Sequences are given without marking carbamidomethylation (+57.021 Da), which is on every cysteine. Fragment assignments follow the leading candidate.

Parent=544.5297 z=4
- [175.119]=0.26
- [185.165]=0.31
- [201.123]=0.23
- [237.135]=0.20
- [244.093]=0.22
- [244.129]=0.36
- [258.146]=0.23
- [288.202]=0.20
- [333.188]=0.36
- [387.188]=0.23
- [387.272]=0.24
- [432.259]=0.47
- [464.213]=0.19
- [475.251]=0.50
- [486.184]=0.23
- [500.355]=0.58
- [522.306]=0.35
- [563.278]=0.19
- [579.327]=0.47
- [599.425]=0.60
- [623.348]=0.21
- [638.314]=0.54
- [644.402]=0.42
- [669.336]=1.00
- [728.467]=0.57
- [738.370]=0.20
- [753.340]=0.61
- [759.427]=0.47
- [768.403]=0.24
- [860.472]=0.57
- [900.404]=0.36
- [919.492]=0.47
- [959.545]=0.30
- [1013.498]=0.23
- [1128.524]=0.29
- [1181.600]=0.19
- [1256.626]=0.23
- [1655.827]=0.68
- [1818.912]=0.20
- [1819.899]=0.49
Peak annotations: 475.251 = y4; 638.314 = y5 +Y; 753.340 = y6 +D; 900.404 = y7 +F; 1013.498 = y8 +L; 1128.524 = y9 +D; 1256.626 = y10 +K; 1655.827 = y14; 1818.912 = y15 +Y; 244.129 = b3 +SGV; 919.492 = b9; 258.146 = y2-H2O; 387.188 = y3-NH3; 669.336 = y11-H2O++; 464.213 = internal YGKD
Peptide: SGVIYGKDVKDLFDYAQEK (99%)
Molecular formula: C99H151N23O32 | Backbone bonds with an ion: 10 of 18 | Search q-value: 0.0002 | Source protein: Fructose-bisphosphate aldolase (FBA1, Q9URB4) | Protein positions: 10-28 | Neutral mass: 2174.090 Da

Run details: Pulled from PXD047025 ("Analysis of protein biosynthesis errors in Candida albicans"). Source species: Candida albicans. Experimental condition: strain: T0; genotype: wild type; material: cells; medium: YPD; time: exponential phase (OD 1.0-1.5). Proteolysis: trypsin. For these measurements the instrument was Q Exactive.